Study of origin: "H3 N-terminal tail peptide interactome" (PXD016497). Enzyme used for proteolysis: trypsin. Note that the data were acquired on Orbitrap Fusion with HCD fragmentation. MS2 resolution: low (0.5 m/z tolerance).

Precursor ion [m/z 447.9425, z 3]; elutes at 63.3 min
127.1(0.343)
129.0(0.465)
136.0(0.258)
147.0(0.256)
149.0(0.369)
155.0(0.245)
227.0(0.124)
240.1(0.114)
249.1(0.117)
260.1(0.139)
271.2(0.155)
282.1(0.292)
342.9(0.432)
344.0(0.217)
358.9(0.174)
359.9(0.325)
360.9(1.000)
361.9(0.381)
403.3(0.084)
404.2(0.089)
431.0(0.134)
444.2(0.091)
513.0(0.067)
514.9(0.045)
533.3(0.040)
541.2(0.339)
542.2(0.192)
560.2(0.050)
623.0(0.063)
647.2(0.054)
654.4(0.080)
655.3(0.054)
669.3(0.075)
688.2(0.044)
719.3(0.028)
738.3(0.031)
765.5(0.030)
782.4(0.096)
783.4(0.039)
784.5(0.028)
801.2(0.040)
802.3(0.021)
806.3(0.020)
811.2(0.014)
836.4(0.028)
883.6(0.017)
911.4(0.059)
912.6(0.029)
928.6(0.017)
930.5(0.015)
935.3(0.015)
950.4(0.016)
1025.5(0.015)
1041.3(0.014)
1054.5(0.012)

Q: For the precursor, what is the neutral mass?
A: Subtract 1.00728 from the m/z and multiply the result by 3: 1340.806 Da.

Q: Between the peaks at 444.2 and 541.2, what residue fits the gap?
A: The difference is 97.0, which corresponds to proline (P), residue mass 97.1.

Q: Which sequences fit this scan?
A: GPYLEKLPIALK
Probability: 99%

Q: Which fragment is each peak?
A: 129.0 y1-H2O, 127.1 a2, 541.2 y5, 136.0 Y immonium, 147.0 y1, 155.0 b2, 271.2 y5^2, 260.1 y2, 431.0 b4, 782.4 y7, 444.2 y4, 654.4 y6, 911.4 y8, 560.2 b5, 688.2 b6, 783.4 y7 isotope, 765.5 y7-NH3, 912.6 y8 isotope